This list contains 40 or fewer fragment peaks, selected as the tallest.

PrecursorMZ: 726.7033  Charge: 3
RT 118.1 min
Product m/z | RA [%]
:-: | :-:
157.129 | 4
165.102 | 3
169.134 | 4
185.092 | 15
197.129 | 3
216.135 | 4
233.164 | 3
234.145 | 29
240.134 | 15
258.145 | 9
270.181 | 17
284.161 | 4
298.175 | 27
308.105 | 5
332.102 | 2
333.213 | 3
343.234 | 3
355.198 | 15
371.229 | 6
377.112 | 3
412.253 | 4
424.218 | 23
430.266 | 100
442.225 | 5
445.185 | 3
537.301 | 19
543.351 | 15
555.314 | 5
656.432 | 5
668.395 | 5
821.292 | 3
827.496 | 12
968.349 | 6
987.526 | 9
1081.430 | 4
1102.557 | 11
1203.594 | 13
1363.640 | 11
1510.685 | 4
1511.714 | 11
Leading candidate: (ac)-AAIGSLIFC(cam)TDC(cam)GNLLPVSK [0.99]
Modified residues: acetylation on the N-terminus, carbamidomethylation on C9 and carbamidomethylation on C12
Chemical formula: C95H156N24O30S2
Precursor error: +0.9 ppm
Intensity explained: 92%
Bonds covered: 16 of 19
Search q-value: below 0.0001
Organism: Sordaria macrospora
Observed mass: 2177.088 Da
Order not shown by the fragments: A1-A2, G13-N14, S19-K20
Assignments: 234.145 = y2 | 333.213 = y3 | 430.266 = y4 | 543.351 = y5 | 656.432 = y6 | 827.496 = y8 | 987.526 = y9 | 1102.557 = y10 | 1203.594 = y11 | 1363.640 = y12 | 1510.685 = y13 | 185.092 = b2 | 298.175 = b3 | 355.198 = b4 | 442.225 = b5 | 555.314 = b6 | 668.395 = b7 | 216.135 = y2-H2O | 412.253 = y4-H2O | 424.218 = b5-H2O | 537.301 = b6-H2O | 270.181 = a3 | 169.134 = int PV-CO | 197.129 = int PV | 240.134 = int IGS-H2O | 258.145 = int IGS | 284.161 = int PVS | 308.105 = int FC(cam) | 332.102 = int C(cam)GN | 371.229 = int IGSL | 377.112 = int C(cam)TD | 445.185 = int C(cam)GNL

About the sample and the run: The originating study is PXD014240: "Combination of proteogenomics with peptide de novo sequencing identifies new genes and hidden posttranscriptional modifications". The sample was prepared from Sordaria macrospora. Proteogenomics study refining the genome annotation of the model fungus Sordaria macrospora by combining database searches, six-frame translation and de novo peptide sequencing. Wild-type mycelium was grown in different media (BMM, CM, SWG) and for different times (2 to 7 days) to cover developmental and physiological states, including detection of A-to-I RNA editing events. Sample conditions: strain: R19027 (wild type); genotype: wild type; genome: PRJNA391581; material: mycelium; time: 7 days; medium: BMM liquid medium; method: trypsin digestion, pH 8. The enzyme used for digestion was trypsin.